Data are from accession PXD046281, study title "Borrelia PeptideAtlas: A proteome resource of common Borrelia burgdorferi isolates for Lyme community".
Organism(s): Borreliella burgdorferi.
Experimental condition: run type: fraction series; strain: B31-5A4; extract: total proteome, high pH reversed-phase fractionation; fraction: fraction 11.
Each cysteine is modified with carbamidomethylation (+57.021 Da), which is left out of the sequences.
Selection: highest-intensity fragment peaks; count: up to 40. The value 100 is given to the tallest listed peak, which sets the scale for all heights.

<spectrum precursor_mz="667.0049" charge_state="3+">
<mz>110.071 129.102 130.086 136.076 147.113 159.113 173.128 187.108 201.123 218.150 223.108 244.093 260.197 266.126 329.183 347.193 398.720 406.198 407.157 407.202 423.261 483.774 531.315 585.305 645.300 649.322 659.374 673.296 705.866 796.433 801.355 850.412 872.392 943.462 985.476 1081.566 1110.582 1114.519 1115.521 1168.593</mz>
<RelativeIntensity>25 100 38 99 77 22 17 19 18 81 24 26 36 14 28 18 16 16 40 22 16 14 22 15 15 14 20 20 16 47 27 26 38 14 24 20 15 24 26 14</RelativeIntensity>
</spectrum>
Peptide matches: not identified
Neutral mass: 1997.993 Da